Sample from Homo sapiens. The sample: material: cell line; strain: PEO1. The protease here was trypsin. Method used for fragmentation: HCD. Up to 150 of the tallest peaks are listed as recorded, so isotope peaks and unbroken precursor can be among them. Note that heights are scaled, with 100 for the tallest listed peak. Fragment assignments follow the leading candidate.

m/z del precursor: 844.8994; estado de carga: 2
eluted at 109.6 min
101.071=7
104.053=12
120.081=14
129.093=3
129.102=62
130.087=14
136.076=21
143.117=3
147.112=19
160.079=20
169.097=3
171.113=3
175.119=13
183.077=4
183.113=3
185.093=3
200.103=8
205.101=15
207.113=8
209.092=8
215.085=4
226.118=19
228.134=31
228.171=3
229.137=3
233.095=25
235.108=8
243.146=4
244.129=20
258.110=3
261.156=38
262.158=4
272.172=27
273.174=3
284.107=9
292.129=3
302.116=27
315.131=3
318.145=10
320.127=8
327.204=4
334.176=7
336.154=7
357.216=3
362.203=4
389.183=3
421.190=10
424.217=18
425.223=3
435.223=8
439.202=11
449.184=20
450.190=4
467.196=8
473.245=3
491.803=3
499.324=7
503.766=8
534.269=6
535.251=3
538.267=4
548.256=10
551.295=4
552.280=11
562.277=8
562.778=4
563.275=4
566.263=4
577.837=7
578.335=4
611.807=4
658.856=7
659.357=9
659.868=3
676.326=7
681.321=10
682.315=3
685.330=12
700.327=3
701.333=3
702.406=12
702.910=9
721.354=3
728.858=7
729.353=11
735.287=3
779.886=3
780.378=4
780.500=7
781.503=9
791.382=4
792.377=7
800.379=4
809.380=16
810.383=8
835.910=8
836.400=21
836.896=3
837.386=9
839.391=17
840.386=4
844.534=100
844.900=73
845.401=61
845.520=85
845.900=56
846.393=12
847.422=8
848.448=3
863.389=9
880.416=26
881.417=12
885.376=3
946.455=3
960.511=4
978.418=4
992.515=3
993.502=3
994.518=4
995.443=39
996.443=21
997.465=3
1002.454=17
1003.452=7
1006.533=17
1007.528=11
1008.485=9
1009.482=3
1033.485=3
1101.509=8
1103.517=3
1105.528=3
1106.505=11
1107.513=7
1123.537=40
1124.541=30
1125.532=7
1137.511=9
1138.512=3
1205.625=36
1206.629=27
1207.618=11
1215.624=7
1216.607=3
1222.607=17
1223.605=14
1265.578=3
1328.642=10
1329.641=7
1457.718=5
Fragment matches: 147.112 y1, 261.156 y2, 424.217 y3, 552.280 y4, 681.321 y5, 995.443 y8, 1123.537 y9, 562.277 y9²⁺, 1222.607 y10, 611.807 y10²⁺, 728.858 y12²⁺, 233.095 b2, 320.127 b3, 467.196 b4, 566.263 b5, 809.380 b7, 880.416 b8, 1008.485 b9, 1137.511 b10, 1265.578 b11, 129.102 y1-H2O, 130.087 y1-NH3, 243.146 y2-H2O, 244.129 y2-NH3, 534.269 y4-H2O, 535.251 y4-NH3, 978.418 y8-NH3, 1105.528 y9-H2O, 1106.505 y9-NH3, 215.085 b2-H2O, 302.116 b3-H2O, 449.184 b4-H2O, 548.256 b5-H2O, 791.382 b7-H2O, 863.389 b8-NH3, 205.101 a2, 292.129 a3, 439.202 a4, 538.267 a5, 844.900 p²⁺, 200.103 int. AQ, 207.113 int. SF-CO, 228.171 int. VK, 235.108 int. SF, 258.110 int. QE, 315.131 int. DAQ, 318.145 int. TSF-H2O, 334.176 int. SFV, 336.154 int. TSF, 435.223 int. TSFV, 101.071 imm. Q, 104.053 imm. M, 120.081 imm. F, 136.076 imm. Y, 262.158 y2+i, 425.223 y3+i, 450.190 b4-H2O+i, 562.778 y9²⁺+i, 563.275 y9²⁺+2i, 729.353 y12²⁺+i, 810.383 b7+i, 845.401 p²⁺+i, 845.900 p²⁺+2i, 881.417 b8+i, 996.443 y8+i, 1009.482 b9+i, 1107.513 y9-NH3+i, 1124.541 y9+i, 1138.512 b10+i, 1223.605 y10+i
Best match: MTSFVKDAQEQYNK
Confidence: 99%
Modifications: none; Precursor error: -2.0 ppm; Bonds covered: 12 of 13; Source protein: Protein diaphanous homolog 1 (DIAPH1, O60610)